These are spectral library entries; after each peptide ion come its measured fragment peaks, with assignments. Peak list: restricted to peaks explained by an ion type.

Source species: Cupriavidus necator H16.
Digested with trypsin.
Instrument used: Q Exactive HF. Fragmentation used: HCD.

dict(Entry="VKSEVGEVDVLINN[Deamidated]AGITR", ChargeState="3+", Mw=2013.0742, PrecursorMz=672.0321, m_z=[175.119, 199.181, 215.103, 227.175, 228.170, 276.167, 446.272, 472.240, 517.309, 543.317, 632.336, 746.379, 828.448, 842.439, 859.463, 925.463, 943.472, 972.551, 1024.531, 1042.541, 1137.615, 1155.626], ab=[9, 18, 7, 11, 4, 8, 24, 18, 56, 6, 44, 100, 7, 9, 43, 5, 51, 14, 5, 49, 5, 39], annotation=["y1", "internal LI-CO", "internal VD", "internal LI", "b2", "y2", "y4", "b9^2", "y5", "b5", "y6", "y7", "b8", "y8-NH3", "y8", "b9-H2O", "b9", "y9", "b10-H2O", "b10", "b11-H2O", "b11"])
Probability correct: 0.99